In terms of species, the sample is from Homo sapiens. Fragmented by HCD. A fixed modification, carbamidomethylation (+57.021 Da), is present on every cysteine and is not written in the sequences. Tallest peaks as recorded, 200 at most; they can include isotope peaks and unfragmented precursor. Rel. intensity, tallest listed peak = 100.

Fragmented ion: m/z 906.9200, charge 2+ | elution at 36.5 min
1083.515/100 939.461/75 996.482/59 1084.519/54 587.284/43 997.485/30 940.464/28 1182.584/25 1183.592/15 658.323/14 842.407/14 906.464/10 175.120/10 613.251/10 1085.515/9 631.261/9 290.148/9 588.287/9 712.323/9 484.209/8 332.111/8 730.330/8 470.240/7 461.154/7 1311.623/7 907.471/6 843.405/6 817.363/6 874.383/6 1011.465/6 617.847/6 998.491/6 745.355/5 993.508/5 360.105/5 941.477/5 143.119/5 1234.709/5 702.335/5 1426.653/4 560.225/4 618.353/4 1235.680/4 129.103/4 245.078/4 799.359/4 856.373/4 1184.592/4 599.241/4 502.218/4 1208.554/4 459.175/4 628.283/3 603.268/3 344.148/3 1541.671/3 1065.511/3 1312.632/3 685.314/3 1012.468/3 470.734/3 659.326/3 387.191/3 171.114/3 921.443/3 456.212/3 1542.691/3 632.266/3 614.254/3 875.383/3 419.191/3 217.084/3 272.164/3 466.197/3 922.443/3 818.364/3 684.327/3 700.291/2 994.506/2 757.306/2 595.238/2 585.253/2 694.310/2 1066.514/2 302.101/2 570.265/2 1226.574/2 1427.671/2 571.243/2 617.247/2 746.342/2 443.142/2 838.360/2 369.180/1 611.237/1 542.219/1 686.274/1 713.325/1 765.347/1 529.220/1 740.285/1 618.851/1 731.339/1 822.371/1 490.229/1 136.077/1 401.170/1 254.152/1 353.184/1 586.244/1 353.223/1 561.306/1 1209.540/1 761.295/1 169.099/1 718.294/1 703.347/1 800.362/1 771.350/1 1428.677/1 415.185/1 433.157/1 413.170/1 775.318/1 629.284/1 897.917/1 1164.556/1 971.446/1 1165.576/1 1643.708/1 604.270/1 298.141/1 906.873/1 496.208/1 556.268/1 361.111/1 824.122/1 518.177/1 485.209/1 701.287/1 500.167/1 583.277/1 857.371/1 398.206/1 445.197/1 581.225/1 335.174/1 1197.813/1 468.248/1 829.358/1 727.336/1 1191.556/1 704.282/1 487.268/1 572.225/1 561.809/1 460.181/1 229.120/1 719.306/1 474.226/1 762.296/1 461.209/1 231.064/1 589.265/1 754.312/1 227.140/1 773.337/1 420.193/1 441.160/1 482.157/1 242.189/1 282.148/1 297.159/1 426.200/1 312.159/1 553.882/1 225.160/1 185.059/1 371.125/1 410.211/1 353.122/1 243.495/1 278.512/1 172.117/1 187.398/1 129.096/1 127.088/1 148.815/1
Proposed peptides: {"GLTDDQ[+0.9840]VSGPPSAPAEDR": "99%"}
Modified residues: deamidation on Q6 | Elemental formula: C74H117N21O32 | Calculated mass: 1811.8174 Da | Error: +4.5 ppm | Share of listed intensity explained: 80% | Cleavages seen: 16 of 17 | Protein: Protein TFG (TFG, Q92734) | Protein positions: 186-203 | Species: Homo sapiens | Order not fixed by the main ion series: G1-L2
Fragment matches:
ion	m/z
a2	143.12
int AP	169.10
b2	171.11
b2 13C	172.12
y1	175.12
int TD	217.08
int Q[+0.9840]V	229.12
int DD	231.06
int DQ[+0.9840]	245.08
b3-H2O	254.15
b3	272.16
int PPS	282.15
y2	290.15
int PAE	298.14
int TDD	332.11
int DQ[+0.9840]V	344.15
int PPSA	353.18
int DDQ[+0.9840]	360.11
int DDQ[+0.9840] 13C	361.11
b4-H2O	369.18
b4	387.19
int PAED	413.17
y3	419.19
y3 13C	420.19
int LTDD	445.20
int DDQ[+0.9840]V	459.18
int DDQ[+0.9840]V 13C	460.18
int TDDQ[+0.9840]	461.15
a5	474.23
b5-H2O	484.21
b5-H2O 13C	485.21
y4	490.23
b5	502.22
y12-NH3++	583.28
y5	587.28
y5 13C	588.29
a6	603.27
a6 13C	604.27
b6-H2O	613.25
b6-H2O 13C	614.25
b6	631.26
b6 13C	632.27
y6	658.32
y6 13C	659.33
a7	702.34
b7-H2O	712.32
b7-H2O 13C	713.33
y7-H2O	727.34
b7	730.33
b7 13C	731.34
y7	745.36
y15++	771.35
b8-H2O	799.36
b8-H2O 13C	800.36
b8	817.36
b8 13C	818.36
y8	842.41
y8 13C	843.41
b9-H2O	856.37
b9-H2O 13C	857.37
b9	874.38
b9 13C	875.38
parent-H2O++	897.92
y9-H2O	921.44
y9-H2O 13C	922.44
y9	939.46
y9 13C	940.46
b10	971.45
y10	996.48
y10 13C	997.49
y10 13C2	998.49
y11-H2O	1065.51
y11-H2O 13C	1066.51
y11	1083.52
y11 13C	1084.52
y11 13C2	1085.52
y12	1182.58
y12 13C	1183.59
y12 13C2	1184.59
b13-H2O	1208.55
b13-NH3	1209.54
b13	1226.57
y13	1311.62
y13 13C	1312.63
y14	1426.65
y15	1541.67